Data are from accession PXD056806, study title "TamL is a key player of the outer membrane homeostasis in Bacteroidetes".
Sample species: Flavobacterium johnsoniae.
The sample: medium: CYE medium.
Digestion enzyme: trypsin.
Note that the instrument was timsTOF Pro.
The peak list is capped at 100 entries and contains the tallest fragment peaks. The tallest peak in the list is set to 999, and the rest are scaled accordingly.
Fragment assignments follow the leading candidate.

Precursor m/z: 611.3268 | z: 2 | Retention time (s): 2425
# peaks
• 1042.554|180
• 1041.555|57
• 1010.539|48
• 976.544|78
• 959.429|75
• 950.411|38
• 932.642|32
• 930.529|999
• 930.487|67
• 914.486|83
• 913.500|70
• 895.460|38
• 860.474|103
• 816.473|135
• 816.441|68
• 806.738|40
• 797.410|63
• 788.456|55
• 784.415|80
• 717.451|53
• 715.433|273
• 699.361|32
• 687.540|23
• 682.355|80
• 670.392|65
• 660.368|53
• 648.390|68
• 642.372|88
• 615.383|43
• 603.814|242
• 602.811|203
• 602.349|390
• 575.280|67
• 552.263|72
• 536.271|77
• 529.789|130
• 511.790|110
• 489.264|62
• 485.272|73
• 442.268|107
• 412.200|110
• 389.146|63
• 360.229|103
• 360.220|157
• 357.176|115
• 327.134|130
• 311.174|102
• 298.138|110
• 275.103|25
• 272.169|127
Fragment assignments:
ion	m/z
y(3) +NVK	360.220
y(4) +E	489.264
y(5) +I	602.349
y(6) +L	715.433
y(7) +T	816.473
y(8) +N	930.529
y(9)++ +Q	529.789
y(8)-NH3	913.500
y(9)-NH3	1041.555
b(2)-NH3	275.103
b(3)-NH3	389.146
b(8)-NH3	959.429
parent-NH3++	602.811
int IEN	357.176
Likeliest peptide: YQNTLIENVK (0.99)
Modified residues: none | Mass error: -0.9 ppm | Matched intensity: 49% | Bonds covered: 7 of 9 | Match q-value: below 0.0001 | Observed mass: 1220.639 Da